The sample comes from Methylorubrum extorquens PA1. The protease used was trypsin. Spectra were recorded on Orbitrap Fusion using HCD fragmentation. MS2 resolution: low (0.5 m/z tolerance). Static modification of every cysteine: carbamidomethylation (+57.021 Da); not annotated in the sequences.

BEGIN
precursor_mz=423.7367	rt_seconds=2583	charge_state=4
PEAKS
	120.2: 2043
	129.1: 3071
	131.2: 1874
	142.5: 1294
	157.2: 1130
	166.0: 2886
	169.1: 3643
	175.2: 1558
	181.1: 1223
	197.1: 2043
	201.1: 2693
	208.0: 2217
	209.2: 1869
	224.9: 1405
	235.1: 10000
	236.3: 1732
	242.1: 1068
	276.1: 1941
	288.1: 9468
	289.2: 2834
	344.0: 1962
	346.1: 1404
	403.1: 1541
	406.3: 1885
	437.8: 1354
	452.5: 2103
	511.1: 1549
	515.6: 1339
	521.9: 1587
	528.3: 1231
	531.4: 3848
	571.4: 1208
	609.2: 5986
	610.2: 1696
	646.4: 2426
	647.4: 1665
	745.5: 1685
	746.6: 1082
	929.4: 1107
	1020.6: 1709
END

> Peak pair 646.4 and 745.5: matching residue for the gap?
A difference of 99.1 is observed; it matches valine (V), residue mass 99.1.

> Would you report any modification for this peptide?
No, there is none to report.

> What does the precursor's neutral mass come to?
The neutral mass is 1690.918 Da, from (m/z − 1.00728) × 4.

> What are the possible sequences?
IQPHPVFKVDGADLR (confidence 0.99)

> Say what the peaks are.
imm F = 120.2, y1-18 = 157.2, y1 = 175.2, b2 = 242.1, y2 = 288.1, y3 = 403.1, y9^2 = 511.1, y5 = 531.4, y11^2 = 609.2, y6 = 646.4, y7 = 745.5, y9 = 1020.6

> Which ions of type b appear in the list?
b2.